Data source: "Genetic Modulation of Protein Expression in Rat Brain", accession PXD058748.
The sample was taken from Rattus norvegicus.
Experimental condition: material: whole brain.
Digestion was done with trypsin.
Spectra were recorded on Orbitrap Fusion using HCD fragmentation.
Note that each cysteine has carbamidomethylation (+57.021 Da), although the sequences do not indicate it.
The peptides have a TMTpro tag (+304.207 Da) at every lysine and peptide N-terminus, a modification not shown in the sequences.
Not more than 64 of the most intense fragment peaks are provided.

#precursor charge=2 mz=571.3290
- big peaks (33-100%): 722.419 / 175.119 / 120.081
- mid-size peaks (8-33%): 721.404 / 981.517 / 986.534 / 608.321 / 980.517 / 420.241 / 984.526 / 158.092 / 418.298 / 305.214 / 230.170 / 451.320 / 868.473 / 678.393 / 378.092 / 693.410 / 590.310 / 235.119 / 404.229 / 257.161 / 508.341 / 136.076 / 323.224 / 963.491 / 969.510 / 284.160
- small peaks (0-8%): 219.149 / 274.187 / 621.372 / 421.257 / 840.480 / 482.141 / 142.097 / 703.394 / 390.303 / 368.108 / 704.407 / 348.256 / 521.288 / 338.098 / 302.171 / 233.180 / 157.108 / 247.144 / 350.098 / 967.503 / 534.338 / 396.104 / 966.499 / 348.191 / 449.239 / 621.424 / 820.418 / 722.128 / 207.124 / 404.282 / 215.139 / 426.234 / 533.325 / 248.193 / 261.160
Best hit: DTSLFVR - 0.99
Modified residues: only the fixed ones; Intensity explained: 60%; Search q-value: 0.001; Protein: Sterile alpha motif domain containing 9 like (Samd9l, A0A8I6AKY8); Residues the ladder does not order: none
Annotation:
- y6, 722.419
- y1, 175.119
- imm F, 120.081
- b4, 721.404
- b3, 608.321
- b1, 420.241
- y1-NH3, 158.092
- whole tag, 305.214
- b5, 868.473
- a4, 693.410
- b3-H2O, 590.310
- y3-NH3, 404.229
- y2-NH3, 257.161
- internal-TSL-H2O, 284.160
- internal-FV-CO, 219.149
- y2, 274.187
- y5, 621.372
- y3, 421.257
- a5, 840.480
- b4-H2O, 703.394
- y6-H2O, 704.407
- b2, 521.288
- internal-TSL, 302.171
- y1-H2O, 157.108
- internal-FV, 247.144
- y4, 534.338
- internal-SLF, 348.191
- internal-TSLF, 449.239
- internal-LF, 261.160